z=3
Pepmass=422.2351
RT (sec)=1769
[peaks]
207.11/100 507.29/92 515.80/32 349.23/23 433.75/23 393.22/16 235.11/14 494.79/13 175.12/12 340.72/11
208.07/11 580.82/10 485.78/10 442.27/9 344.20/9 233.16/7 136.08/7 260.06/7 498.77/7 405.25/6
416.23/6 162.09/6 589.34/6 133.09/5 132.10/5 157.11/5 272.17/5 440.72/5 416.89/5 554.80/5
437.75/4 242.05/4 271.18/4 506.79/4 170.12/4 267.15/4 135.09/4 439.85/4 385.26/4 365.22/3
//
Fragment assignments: 175.12 y1; 272.17 y2; 385.26 y3; 271.18 y4(2+); 349.23 y5(2+); 442.27 y7(2+); 515.80 y8(2+); 344.20 y8(3+); 589.34 y9(2+); 393.22 y9(3+); 235.11 b2; 440.72 b7(2+); 157.11 y1-H2O; 340.72 y5-NH3(2+); 433.75 y7-NH3(2+); 506.79 y8-H2O(2+); 507.29 y8-NH3(2+); 580.82 y9-NH3(2+); 207.11 a2; 416.23 prec-H2O(3+)
Possible peptides:
1. SFFGERRIPR | confident
Formula: C57H89N19O14 | Explained intensity: 77% | Backbone bonds with an ion: 8 of 9 | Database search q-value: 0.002 | From protein: Alpha-ketoglutarate-dependent dioxygenase alkB homolog 7, mitochondrial (ALKBH7, Q9BT30) | Species: Homo sapiens | Observed mass: 1263.683 Da | Order taken from the database: G4-E5

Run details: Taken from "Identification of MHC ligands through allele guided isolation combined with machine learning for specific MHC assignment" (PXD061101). The sample is from Homo sapiens. Sample details: strain: LP-1; material: cell line MHC class I immunopeptides; extract: 35% acetonitrile C18 elution. Sample preparation did not include digestion with a protease. Run on Q Exactive, fragmented with HCD.